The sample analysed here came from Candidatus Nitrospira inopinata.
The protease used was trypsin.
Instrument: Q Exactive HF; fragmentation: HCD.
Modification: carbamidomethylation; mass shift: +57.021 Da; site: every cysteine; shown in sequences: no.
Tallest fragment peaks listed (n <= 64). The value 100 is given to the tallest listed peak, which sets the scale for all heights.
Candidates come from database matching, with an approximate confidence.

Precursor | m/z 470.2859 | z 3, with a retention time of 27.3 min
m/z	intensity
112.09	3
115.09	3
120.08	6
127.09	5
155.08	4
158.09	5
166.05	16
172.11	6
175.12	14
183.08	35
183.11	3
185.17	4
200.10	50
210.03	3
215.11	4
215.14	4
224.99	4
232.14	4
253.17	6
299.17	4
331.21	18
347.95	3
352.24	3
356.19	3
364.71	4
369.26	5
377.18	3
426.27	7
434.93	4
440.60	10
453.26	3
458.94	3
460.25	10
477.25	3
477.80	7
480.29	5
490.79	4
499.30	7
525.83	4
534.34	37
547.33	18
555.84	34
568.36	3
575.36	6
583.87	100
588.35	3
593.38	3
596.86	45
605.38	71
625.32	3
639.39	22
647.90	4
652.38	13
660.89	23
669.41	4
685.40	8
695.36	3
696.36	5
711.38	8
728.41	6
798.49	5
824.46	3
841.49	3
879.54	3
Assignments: y1 175.12 | y2 232.14 | y3 331.21 | y4 460.25 | y6 728.41 | y6^2 364.71 | y7 841.49 | y8^2 499.30 | y9^2 555.84 | y10^2 605.38 | y11^2 669.41 | b2 200.10 | b3 299.17 | b5 568.36 | y1-NH3 158.09 | y2-NH3 215.11 | y6-NH3 711.38 | y6-NH3^2 356.19 | y7-NH3 824.46 | y8-NH3^2 490.79 | y9-NH3^2 547.33 | y10-NH3^2 596.86 | y11-NH3^2 660.89 | b2-NH3 183.08 | a2 172.11 | int VLR 369.26 | imm. R-NH3 112.09
Best hit: AQVLRLPK(carb)EVGR, probability 70% / other, probability 30%
Measured neutral mass: 1407.836 Da